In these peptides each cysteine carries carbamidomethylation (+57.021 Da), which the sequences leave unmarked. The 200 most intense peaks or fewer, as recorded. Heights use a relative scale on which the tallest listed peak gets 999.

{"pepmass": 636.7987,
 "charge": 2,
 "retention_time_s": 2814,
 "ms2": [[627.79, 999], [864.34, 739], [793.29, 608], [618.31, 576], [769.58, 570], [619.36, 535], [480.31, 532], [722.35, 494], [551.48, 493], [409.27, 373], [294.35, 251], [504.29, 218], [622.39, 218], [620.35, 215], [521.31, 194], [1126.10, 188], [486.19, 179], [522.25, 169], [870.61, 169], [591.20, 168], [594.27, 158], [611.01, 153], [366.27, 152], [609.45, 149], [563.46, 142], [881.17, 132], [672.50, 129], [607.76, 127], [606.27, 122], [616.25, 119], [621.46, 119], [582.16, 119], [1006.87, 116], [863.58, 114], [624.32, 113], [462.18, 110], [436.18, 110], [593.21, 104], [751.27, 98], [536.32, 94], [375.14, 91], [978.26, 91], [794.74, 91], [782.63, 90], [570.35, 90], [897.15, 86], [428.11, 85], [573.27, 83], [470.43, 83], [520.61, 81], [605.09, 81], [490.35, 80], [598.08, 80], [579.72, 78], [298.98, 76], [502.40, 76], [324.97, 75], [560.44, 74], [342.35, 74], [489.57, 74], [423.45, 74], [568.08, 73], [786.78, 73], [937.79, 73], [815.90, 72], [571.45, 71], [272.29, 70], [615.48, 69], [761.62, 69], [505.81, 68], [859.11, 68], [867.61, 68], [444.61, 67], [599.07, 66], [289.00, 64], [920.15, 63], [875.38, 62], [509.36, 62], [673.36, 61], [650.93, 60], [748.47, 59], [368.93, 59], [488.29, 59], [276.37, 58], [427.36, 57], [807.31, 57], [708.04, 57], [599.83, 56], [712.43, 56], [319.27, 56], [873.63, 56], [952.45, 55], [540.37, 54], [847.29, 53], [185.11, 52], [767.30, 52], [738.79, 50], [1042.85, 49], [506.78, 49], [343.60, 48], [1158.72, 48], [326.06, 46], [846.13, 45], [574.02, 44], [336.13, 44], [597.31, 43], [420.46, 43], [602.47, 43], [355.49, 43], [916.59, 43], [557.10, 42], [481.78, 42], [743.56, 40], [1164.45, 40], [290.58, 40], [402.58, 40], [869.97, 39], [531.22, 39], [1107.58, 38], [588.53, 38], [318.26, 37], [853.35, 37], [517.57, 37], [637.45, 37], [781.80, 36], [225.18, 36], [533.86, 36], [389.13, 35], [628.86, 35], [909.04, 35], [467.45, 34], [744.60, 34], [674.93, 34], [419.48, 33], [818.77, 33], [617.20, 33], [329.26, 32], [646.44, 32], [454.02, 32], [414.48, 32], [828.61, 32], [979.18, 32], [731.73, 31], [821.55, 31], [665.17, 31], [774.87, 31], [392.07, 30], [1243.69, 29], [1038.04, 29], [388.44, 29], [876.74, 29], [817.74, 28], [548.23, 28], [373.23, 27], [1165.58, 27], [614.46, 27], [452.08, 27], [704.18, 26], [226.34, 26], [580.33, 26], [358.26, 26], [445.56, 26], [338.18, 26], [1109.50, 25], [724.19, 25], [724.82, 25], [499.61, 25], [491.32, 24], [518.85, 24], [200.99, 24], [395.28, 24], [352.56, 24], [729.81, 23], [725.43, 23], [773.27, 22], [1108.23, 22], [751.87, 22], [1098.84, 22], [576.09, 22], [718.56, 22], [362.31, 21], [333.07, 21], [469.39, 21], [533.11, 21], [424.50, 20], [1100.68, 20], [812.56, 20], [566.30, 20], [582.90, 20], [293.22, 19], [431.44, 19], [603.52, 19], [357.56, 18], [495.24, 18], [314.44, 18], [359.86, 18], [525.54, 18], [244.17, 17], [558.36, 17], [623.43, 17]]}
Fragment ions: precursor-H2O++ = 627.79 | b9 = 864.34 | b8 = 793.29 | y7 = 769.58 | y4 = 480.31 | b7 = 722.35 | y5 = 551.48 | y3 = 409.27 | y2 = 294.35 | b5 = 504.29 | y6 = 622.39 | b5-H2O = 486.19 | y8 = 870.61 | a4 = 375.14 | y6 isotope = 623.43
Ranking:
- (-17.03)-QGAYTFAAADFK (confidence 99%)
Explained intensity: 34% | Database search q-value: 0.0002 | Precursor neutral mass: 1271.583 Da

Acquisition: The sample is from Verticillium longisporum. Conditions of this sample: strain: Vl43; material: culture supernatant (exoproteome); medium: simulated xylem medium; time: 4 days in test medium after 4 days pre-culture. The proteins were cleaved with trypsin. Fragment spectra were generated by CID and measured on LTQ Orbitrap Velos. Expect fragment mass errors of up to 0.5 m/z.